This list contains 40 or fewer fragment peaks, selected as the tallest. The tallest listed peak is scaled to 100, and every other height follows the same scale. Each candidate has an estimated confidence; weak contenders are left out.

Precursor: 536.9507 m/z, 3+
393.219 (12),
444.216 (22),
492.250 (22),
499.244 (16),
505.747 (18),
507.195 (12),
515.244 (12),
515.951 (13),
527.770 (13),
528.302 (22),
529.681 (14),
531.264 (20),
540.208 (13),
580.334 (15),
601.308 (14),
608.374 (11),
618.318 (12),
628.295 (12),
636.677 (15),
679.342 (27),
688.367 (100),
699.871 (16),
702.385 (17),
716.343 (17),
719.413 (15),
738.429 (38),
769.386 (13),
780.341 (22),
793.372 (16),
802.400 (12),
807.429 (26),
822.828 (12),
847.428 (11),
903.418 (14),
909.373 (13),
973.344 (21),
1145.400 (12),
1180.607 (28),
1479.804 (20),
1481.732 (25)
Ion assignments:
688.367,y6
802.400,y7 +N
1180.607,y10 +SYK
679.342,b6
807.429,b7 +K
499.244,b5-NH3
601.308,b11-NH3++
Candidate sequences:
1. KSNVSYKNPSLM(+15.99)PK [highly likely, 90%]
Modified residues: oxidation on M12
Calculated monoisotopic mass: 1607.8341 Da
Precursor mass error: -2.4 ppm
Backbone bonds with an ion: 4 of 13
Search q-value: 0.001
Protein match: FACT complex subunit SPT16 (SUPT16H, Q9Y5B9)
Residues: 507-520
Taxon: Homo sapiens
Neutral mass: 1607.830 Da
Residues the ladder does not order: K1-V4, S5-Y6, P9-K14

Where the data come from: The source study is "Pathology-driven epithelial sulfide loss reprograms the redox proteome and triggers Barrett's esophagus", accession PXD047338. Organism of origin: Homo sapiens. Enzymatic digestion was performed using trypsin. The instrument was timsTOF Pro 2.